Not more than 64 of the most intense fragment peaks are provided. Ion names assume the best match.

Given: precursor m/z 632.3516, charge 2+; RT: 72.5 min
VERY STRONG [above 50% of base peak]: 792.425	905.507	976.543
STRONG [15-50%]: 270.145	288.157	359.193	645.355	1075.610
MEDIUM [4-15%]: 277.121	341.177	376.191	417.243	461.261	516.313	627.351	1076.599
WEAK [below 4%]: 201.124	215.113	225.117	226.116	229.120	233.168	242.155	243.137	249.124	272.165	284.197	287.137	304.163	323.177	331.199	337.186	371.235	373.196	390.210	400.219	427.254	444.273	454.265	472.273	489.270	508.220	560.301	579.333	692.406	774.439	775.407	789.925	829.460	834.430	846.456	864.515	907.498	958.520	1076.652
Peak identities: int(TV) (201.124); b3-H2O (270.145); int(VAI) (284.197); y2-NH3 (287.137); b3 (288.157); y2 (304.163); y5 2+ (323.177); a4 (331.199); b4-H2O (341.177); b4 (359.193); y3-NH3 (400.219); y3 (417.243); b5-H2O (454.265); b5 (472.273); int(IFEV) (489.270); y4 (516.313); y5-H2O (627.351); y5 (645.355); y6-NH3 (775.407); y6 (792.425); b8-H2O (829.460); y7 (905.507); y8-H2O (958.520); y8 (976.543); y9 (1075.610)
Top candidate: STVAIFEVLER (confidence 99%)
Elemental formula: C57H94N14O18 | Calculated mass: 1262.6871 Da | Mass error: +1.3 ppm | Backbone bonds with an ion: 8 of 10 | Residues the ladder does not order: S1-T2, E10-R11

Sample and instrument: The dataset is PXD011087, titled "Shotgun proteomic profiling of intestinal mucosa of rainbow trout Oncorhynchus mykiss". The sample was obtained from Oncorhynchus mykiss. Conditions of this sample: material: posterior intestinal mucosa; treatment: Yersinia ruckeri biotype 1 (CSF007-82) bath exposure; time: 3 days post exposure; extract: FASP tryptic digest. Proteins were subjected to digestion with trypsin. Spectra were acquired on TripleTOF 5600.